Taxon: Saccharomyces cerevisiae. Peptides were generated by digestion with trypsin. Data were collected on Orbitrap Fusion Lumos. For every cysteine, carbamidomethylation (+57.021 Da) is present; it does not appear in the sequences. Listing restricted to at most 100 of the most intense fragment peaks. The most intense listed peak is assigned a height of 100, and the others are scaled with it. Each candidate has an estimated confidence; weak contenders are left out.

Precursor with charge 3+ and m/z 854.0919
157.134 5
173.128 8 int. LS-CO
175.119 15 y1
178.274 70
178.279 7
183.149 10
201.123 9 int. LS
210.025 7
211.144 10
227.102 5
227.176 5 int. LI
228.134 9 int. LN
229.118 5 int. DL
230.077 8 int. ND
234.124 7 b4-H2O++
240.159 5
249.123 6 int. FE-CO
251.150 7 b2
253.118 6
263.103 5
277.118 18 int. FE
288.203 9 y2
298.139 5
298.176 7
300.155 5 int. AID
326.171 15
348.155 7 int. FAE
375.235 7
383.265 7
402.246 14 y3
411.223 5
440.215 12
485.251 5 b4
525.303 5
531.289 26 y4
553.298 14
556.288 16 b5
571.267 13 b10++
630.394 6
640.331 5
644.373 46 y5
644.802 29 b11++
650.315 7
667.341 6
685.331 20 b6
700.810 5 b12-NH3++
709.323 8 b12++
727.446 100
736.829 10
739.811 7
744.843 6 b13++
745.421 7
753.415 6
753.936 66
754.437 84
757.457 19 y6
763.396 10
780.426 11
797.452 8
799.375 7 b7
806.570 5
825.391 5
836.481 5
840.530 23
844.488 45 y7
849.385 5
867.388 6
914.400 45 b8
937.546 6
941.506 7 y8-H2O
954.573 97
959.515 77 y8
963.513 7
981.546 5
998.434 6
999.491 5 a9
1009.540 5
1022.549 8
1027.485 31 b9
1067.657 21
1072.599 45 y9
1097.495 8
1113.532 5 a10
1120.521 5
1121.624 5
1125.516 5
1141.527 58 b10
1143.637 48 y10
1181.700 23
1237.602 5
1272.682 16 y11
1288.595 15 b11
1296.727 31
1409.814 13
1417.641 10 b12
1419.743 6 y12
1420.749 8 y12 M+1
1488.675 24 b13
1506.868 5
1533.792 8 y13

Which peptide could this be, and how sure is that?
HLSFAENDLNFEAIDSLIENLR
Est. probability: 99%

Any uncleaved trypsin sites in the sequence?
None were missed.